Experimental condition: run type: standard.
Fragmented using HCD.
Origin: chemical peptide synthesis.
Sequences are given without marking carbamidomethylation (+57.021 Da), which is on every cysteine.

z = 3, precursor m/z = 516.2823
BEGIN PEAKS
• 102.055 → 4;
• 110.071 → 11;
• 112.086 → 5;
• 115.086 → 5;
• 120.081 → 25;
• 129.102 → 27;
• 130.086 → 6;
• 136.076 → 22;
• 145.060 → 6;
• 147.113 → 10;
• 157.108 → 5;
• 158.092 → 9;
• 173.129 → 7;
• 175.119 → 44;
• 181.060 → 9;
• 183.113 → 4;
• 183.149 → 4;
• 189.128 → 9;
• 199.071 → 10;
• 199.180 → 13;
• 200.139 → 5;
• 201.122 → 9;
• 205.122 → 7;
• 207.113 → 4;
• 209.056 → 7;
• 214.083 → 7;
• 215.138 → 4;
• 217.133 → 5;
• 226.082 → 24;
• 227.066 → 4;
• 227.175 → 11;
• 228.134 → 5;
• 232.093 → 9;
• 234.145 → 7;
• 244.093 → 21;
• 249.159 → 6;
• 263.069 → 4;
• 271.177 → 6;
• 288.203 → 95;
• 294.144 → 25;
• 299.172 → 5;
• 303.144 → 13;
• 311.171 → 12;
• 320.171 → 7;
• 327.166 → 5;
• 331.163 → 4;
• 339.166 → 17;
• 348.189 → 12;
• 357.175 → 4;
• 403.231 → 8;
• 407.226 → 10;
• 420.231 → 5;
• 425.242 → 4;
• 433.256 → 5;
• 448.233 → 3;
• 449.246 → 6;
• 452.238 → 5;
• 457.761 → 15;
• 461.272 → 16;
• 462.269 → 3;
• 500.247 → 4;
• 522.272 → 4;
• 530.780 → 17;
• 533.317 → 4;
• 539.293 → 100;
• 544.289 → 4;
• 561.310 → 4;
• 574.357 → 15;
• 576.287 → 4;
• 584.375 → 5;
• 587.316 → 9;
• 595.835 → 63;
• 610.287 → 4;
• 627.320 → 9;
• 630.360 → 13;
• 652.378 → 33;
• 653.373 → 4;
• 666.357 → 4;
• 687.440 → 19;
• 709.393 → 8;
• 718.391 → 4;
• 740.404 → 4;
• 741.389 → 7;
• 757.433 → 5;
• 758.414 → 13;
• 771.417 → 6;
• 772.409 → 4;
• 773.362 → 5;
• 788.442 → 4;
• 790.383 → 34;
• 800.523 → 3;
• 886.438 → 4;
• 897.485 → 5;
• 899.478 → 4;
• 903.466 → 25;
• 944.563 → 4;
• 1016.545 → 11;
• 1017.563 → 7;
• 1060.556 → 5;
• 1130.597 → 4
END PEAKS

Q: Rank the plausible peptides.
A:
- ENLLYRQLNDIR (prob. 99%)

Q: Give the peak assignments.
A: y8(2+) 539.29, y2 288.20, y9(2+) 595.84, y1 175.12, y10(2+) 652.38, b2-18 226.08, imm. Y 136.08, b2 244.09, y8-17(2+) 530.78, b3-18 339.17, y7(2+) 457.76, internal LL-28 199.18, y6 758.41, y5 630.36, internal LL 227.18, y1-17 158.09, y9-17(2+) 587.32, y11(2+) 709.39, y3 403.23, y6-17 741.39, internal YR 320.17, y2-17 271.18, y7-17(2+) 449.25, b6-18 771.42, y8-17 1060.56, y7-17 897.49, internal NL-28 200.14, internal NL 228.13, internal LYR 433.26, y1-18 157.11, imm. R-17 112.09, b7-18 899.48, b3 357.18, y6-18 740.40, internal LYRQ 561.31, b2-17 227.07, a1 102.06, y4-17 500.25, internal YRQ 448.23

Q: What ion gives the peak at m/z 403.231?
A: Ion: y3. m/z: 403.231. Corresponds to the last 3 residues (DIR), charge 1+.

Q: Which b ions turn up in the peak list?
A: b2 and b3.

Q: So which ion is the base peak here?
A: You are looking at y8(2+) at m/z 539.293, which corresponds to the last 8 residues (YRQLNDIR), charge 2+.